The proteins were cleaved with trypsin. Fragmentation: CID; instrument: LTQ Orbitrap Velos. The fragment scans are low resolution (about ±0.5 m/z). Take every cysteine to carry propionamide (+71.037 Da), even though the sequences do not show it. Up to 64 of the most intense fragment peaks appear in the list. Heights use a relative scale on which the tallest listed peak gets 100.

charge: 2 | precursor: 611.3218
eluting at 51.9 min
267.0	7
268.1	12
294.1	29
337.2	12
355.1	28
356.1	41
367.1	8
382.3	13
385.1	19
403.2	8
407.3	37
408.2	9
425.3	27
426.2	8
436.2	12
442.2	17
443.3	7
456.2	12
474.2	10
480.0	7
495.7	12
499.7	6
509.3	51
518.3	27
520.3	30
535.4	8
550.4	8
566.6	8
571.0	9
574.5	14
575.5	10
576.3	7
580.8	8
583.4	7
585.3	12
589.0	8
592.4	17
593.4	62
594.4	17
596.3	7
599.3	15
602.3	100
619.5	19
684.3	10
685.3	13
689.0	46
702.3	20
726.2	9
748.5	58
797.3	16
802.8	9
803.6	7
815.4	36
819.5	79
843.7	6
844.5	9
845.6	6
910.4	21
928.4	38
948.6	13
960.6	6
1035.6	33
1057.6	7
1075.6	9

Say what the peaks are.
602.3 parent-H2O²⁺, 819.5 y7, 748.5 y6, 928.4 b9, 407.3 y3, 815.4 b8, 1035.6 y9, 520.3 y4, 294.1 y2, 518.3 y9²⁺, 910.4 b9-H2O, 702.3 b7, 619.5 y5, 385.1 b4-H2O, 797.3 b8-H2O, 948.6 y8, 456.2 b5-H2O, 684.3 b7-H2O, 474.2 b5, 408.2 y3 isotope, 1075.6 b10, 403.2 b4, 1057.6 b10-H2O

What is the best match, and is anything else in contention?
ADSEAEVLIFK
Assignment confidence: confident, 99%

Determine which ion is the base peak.
m/z 602.3, ion parent-H2O²⁺, the whole peptide after loss of water.

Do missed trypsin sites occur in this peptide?
No missed cleavages.

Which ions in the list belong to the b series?
b4, b5, b7, b8, b9 and b10.